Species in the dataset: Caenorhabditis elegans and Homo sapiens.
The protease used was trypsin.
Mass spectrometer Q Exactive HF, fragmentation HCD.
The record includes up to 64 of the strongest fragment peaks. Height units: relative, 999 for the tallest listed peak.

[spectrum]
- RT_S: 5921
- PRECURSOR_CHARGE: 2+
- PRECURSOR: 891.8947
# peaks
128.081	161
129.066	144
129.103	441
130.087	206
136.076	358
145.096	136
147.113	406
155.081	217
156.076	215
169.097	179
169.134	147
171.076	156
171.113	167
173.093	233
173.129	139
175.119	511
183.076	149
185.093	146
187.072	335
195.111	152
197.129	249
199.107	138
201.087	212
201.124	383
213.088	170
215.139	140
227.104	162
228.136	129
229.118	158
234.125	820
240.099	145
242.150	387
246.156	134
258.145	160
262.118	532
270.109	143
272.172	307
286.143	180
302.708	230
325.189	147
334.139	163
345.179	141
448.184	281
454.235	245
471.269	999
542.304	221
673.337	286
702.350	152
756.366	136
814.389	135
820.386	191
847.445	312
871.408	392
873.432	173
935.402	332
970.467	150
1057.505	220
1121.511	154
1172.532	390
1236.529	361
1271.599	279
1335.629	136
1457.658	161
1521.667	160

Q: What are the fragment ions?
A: y1 175.119; a2 234.125; y2 246.156; b2 262.118; internal FGE 334.139; b4 448.184; y5-NH3 454.235; y5 471.269; y6 542.304; y7 673.337; y8 820.386; y9-CH4SO 871.408; y9 935.402; y11-CH4SO 1057.505; y11 1121.511; y12-CH4SO 1172.532; y12 1236.529; y13-CH4SO 1271.599; y13 1335.629; y15 1521.667

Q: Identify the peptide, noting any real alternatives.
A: NFGEVDSVDM[+15.9949]MAPGAAR
Confidence: 0.90
Runners-up: NFGEVDSVDMM[+15.9949]APGAAR 0.10

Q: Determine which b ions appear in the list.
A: b2 and b4.

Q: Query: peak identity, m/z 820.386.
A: Peak m/z 820.386 -> y8: the last 8 residues (MMAPGAAR), charge 1+.

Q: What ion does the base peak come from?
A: m/z 471.269, ion y5, the last 5 residues (PGAAR), charge 1+.

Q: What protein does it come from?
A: RRM domain-containing protein (sup-46, Q9XVS2, Caenorhabditis elegans), residues 407 to 423.